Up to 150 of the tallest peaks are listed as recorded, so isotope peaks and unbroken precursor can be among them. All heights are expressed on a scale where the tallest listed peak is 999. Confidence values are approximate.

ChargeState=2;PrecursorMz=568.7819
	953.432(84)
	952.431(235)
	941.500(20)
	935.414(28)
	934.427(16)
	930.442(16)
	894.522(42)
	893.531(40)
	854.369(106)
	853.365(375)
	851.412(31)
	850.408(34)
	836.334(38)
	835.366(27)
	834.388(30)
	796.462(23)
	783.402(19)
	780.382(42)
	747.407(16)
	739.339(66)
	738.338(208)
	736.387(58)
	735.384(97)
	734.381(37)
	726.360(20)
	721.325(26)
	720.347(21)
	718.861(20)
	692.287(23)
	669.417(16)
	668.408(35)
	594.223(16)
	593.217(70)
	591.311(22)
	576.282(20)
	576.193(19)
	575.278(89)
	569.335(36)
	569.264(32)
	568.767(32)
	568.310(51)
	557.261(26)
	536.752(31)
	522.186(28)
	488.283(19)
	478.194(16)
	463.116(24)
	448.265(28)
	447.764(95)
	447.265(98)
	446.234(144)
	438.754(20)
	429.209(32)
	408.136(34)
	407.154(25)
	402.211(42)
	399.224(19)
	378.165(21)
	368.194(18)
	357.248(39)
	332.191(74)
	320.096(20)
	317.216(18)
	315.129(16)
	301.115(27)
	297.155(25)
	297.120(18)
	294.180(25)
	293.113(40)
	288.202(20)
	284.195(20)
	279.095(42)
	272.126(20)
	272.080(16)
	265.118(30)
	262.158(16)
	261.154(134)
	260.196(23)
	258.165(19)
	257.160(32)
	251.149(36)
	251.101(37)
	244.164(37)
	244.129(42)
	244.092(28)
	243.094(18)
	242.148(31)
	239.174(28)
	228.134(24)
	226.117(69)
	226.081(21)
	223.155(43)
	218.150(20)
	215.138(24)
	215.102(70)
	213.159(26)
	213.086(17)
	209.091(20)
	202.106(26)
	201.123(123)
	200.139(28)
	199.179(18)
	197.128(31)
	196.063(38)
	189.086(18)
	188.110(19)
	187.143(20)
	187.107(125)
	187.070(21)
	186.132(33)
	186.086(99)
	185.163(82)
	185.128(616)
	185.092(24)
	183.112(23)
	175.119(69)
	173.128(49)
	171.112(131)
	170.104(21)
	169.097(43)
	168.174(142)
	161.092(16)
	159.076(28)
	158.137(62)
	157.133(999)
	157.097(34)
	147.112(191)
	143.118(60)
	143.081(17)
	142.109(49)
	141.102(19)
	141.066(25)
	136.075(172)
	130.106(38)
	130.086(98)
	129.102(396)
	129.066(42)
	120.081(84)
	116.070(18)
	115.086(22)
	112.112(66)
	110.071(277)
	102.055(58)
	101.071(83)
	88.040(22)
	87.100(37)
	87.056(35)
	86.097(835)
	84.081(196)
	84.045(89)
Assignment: ALVDYENANK
How sure: near certain, 99%
Other candidates: none
Theoretical neutral mass: 1135.5510 Da
Precursor mass error: -1.5 ppm
Explained intensity: 63%
Cleavages seen: 8 of 9
From protein: Sorting nexin (snx6, F8W5C6)
Residues: 317-326
Observed mass: 1135.549 Da
Fragment matches: 84.05 immonium E-H2O, 84.08 immonium K-NH3, 86.10 immonium L/I, 87.06 immonium N, 87.10 immonium L/I isotope, 88.04 immonium D, 102.06 immonium E, 129.10 y1-H2O, 130.09 y1-NH3, 130.11 y1-H2O isotope, 136.08 immonium Y, 147.11 y1, 157.13 a2, 158.14 a2 isotope, 185.13 b2, 185.16 internal LV-CO, 186.09 internal NA, 186.13 b2 isotope, 187.11 internal VD-CO, 188.11 internal VD-CO isotope, 213.16 internal LV, 215.10 internal VD, 226.08 internal EN-H2O, 244.09 internal EN, 244.13 y2-NH3, 251.10 internal DY-CO, 261.15 y2, 262.16 y2 isotope, 265.12 internal YE-CO, 279.10 internal DY, 284.20 b3, 293.11 internal YE, 297.12 internal ENA-H2O, 315.13 internal ENA, 332.19 y3, 378.17 internal VDY, 399.22 b4, 407.15 internal YEN, 408.14 internal DYE, 429.21 y4-NH3, 446.23 y4, 478.19 internal YENA, 557.26 y5-H2O, 575.28 y5, 576.28 y5 isotope, 738.34 y6, 739.34 y6 isotope, 836.33 y7-NH3, 853.37 y7, 854.37 y7 isotope, 934.43 y8-H2O, 935.41 y8-NH3, 952.43 y8, 953.43 y8 isotope
Likely interfering peptide: LGAPQTHLGLK (2+), giving 171.11 b2, 242.15 b3, 260.20 y2, 317.22 y3, 568.31 b6, 668.41 y6, 796.46 y7

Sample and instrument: The sample under study is from Danio rerio. Sample details: material: whole brain homogenate. Proteins were digested with trypsin. Data acquired on Q Exactive.